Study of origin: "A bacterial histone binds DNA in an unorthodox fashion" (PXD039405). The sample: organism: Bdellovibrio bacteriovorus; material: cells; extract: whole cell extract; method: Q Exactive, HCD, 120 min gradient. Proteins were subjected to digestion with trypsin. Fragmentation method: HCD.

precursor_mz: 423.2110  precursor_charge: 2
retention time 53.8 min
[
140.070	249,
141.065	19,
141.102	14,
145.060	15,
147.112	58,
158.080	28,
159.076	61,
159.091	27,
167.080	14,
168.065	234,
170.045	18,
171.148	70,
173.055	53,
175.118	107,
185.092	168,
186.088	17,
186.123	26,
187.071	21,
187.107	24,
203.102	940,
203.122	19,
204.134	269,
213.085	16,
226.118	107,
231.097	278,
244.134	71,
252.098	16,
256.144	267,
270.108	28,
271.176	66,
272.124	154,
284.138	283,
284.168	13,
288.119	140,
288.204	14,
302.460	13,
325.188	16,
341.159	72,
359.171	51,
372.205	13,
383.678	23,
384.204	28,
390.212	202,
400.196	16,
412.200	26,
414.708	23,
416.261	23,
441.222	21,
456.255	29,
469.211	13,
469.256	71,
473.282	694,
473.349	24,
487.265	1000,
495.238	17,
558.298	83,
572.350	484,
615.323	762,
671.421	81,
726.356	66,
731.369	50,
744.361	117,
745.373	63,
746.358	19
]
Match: TEGAPWGK
ID confidence: very high, 99%
Elemental formula: C38H56N10O12
Error: -0.6 ppm
Intensity explained: 63%
Bonds covered: 7 of 7
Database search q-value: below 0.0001
Residues whose order the peaks leave open: none
Explained peaks:
mz,ion
147.11,y1
159.08,EG-28 internal
159.09,immonium W
186.12,y2-18
187.07,EG internal
187.11,y2-17
203.10,a2
204.13,y2
213.09,b2-18
226.12,GAP internal
231.10,b2
244.13,y4^2
256.14,PW-28 internal
270.11,b3-18
284.14,PW internal
288.12,b3
341.16,PWG internal
390.21,y3
412.20,GAPW internal
469.26,y4-18
487.27,y4
558.30,y5
615.32,y6
726.36,y7-18
744.36,y7
Probable co-eluting peptide: GDVVGQIR, charge 2, m/z 422.24; its peaks: b2 173.06, y1 175.12, b3 272.12, y2 288.20, y3 416.26, y4 473.28, y5 572.35, y6 671.42